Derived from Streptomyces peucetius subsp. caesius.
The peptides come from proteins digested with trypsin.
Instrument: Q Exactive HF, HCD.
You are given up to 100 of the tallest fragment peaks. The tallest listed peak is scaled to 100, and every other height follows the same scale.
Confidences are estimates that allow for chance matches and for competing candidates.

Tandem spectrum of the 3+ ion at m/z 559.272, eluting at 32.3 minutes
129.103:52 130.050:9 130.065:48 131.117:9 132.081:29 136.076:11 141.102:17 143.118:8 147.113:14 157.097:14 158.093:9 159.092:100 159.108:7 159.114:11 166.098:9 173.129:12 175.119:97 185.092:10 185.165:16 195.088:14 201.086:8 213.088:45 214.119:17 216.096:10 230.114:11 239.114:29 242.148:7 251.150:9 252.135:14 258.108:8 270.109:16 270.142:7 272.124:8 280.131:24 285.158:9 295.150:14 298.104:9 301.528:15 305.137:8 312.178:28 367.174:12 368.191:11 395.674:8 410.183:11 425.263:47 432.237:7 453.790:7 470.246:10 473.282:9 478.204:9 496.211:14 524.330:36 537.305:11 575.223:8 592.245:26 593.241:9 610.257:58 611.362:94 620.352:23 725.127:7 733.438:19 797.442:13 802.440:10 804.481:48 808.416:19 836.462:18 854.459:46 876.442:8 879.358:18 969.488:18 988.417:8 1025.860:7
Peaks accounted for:
* 175.119 = y1
* 312.178 = y2
* 425.263 = y3
* 524.330 = y4
* 611.362 = y5
* 797.442 = y6
* 854.459 = y7
* 969.488 = y8
* 239.114 = b2
* 367.174 = b3
* 496.211 = b4
* 610.257 = b5
* 879.358 = b8
* 158.093 = y1-NH3
* 295.150 = y2-NH3
* 478.204 = b4-H2O
* 592.245 = b5-H2O
* 185.092 = int(PD-CO)
* 213.088 = int(PD)
* 230.114 = int(TQ)
* 251.150 = int(LH)
* 258.108 = int(QE)
* 270.109 = int(PDG)
* 159.092 = immonium W
Top candidate: HTQENPDGWSVLHR, 0.99
Share of listed intensity explained: 53% | Bond coverage: 12 of 13 | Observed mass: 1674.794 Da | Stretches of unproven order: H1-T2